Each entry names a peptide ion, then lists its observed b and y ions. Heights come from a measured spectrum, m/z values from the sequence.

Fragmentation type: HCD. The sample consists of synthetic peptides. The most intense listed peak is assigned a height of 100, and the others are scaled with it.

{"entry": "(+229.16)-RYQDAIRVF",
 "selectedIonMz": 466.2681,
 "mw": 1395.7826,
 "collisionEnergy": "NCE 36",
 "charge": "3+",
 "masses": [166.086, 193.639, 265.155, 339.200, 396.714, 421.256, 432.232, 488.774, 534.340, 549.335, 605.377, 720.404, 792.420, 848.462, 863.457, 976.541, 1011.526],
 "heights": [41, 12, 7, 11, 100, 24, 54, 39, 39, 36, 78, 45, 14, 8, 22, 6, 10],
 "label": ["y1", "b1++", "y2", "b3++", "b4++", "y3", "b5++", "b6++", "y4", "b2", "y5", "y6", "b4", "y7", "b5", "b6", "y8"]}

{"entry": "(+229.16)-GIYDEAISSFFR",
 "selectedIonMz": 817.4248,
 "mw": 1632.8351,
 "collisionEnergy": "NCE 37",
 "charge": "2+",
 "masses": [175.119, 287.192, 322.187, 400.276, 469.256, 556.288, 563.339, 643.320, 678.366, 756.404, 807.409, 827.441, 878.446, 956.484, 991.530, 1071.510, 1078.562, 1165.594, 1234.574, 1312.662, 1347.658, 1459.731],
 "heights": [78, 66, 12, 55, 9, 12, 23, 20, 100, 10, 61, 38, 100, 87, 29, 20, 14, 11, 35, 5, 11, 15],
 "label": ["y1", "b1", "y2", "b2", "y3", "y4", "b3", "y5", "b4", "y6", "b5", "y7", "b6", "y8", "b7", "y9", "b8", "b9", "y10", "b10", "y11", "b11"]}

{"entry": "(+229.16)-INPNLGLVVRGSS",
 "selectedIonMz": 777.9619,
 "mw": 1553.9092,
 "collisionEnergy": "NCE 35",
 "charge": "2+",
 "masses": [343.254, 406.204, 457.297, 505.273, 549.817, 554.350, 604.341, 653.414, 668.393, 717.425, 725.441, 774.447, 781.477, 838.498, 887.531, 951.582, 1001.574, 1050.651, 1098.627, 1149.719, 1212.670],
 "heights": [100, 9, 82, 7, 3, 5, 9, 25, 17, 6, 10, 22, 15, 33, 12, 27, 6, 16, 59, 9, 44],
 "label": ["b1", "y4", "b2", "y5", "y11++", "b3", "y6", "b10++", "b4", "y7", "b12++", "y8", "b5", "b6", "y9", "b7", "y10", "b8", "y11", "b9", "y12"]}

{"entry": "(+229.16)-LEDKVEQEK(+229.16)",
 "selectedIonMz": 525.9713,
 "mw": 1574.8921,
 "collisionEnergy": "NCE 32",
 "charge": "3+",
 "masses": [317.192, 343.254, 358.213, 376.276, 381.713, 407.747, 431.248, 472.269, 495.295, 505.318, 536.298, 552.809, 587.324, 600.819, 633.377, 715.419, 762.419, 814.487, 861.488, 943.530],
 "heights": [3, 7, 3, 48, 2, 23, 1, 20, 3, 100, 5, 3, 41, 4, 40, 35, 35, 10, 4, 4],
 "label": ["y3++", "b1", "b4++", "y1", "y4++", "b5++", "y5++", "b6++", "y6++", "y2", "b7++", "y7++", "b3", "b8++", "y3", "b4", "y4", "b5", "y5", "b6"]}

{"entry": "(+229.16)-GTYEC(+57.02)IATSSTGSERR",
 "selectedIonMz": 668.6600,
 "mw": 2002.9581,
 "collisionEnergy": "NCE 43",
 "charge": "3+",
 "masses": [166.114, 175.119, 274.151, 287.192, 302.662, 331.220, 353.186, 388.239, 396.702, 440.218, 490.741, 526.260, 547.295, 551.303, 582.802, 604.316, 662.817, 680.345, 727.339, 792.396, 808.870, 840.376, 859.394, 879.428, 915.430, 953.460, 980.476, 1024.497, 1051.513],
 "heights": [29, 55, 1, 6, 3, 10, 5, 31, 3, 5, 5, 3, 1, 57, 2, 4, 4, 100, 1, 4, 1, 59, 2, 6, 3, 9, 4, 5, 3],
 "label": ["y2++", "y1", "y4++", "b1", "y5++", "y2", "y6++", "b2", "y7++", "y8++", "y9++", "y10++", "y4", "b3", "y11++", "y5", "y12++", "b4", "y13++", "y7", "y14++", "b5", "y15++", "y8", "b15++", "b6", "y9", "b7", "y10"]}